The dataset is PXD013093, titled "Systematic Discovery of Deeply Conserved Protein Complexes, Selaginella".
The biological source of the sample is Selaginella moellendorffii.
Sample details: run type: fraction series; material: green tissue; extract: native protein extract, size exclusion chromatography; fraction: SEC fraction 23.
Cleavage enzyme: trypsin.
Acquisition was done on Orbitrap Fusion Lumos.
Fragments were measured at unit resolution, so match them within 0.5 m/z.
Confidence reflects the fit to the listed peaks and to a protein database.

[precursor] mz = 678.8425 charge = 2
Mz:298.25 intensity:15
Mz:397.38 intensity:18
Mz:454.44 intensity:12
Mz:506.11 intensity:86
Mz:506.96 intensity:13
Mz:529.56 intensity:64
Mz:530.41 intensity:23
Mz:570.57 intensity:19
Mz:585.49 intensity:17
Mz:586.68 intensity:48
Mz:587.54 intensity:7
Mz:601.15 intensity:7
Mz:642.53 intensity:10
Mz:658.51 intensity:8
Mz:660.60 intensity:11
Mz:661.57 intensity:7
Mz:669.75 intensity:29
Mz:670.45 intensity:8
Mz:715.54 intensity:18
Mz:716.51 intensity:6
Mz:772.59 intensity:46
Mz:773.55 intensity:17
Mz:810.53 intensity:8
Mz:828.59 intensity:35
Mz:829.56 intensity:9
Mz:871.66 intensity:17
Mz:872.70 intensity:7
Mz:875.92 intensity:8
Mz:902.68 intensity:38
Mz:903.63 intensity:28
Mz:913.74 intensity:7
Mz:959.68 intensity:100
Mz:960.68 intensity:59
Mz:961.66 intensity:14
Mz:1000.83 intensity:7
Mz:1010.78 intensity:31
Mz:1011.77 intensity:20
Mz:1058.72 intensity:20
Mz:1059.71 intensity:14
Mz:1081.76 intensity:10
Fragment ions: 529.56 [y5], 530.41 [y5 M+1], 585.49 [b6], 601.15 [y12²⁺], 642.53 [b7], 658.51 [y6], 715.54 [y7], 716.51 [y7 M+1], 772.59 [y8], 773.55 [y8 M+1], 810.53 [b9-H2O], 828.59 [b9], 829.56 [b9 M+1], 871.66 [y9], 872.70 [y9 M+1], 1000.83 [y10], 1081.76 [b12]
Best candidate: GVAEEVGGEPGVTR
Conf.: 99%
Mods: none; Precursor mass error: +1.7 ppm; Intensity explained: 34%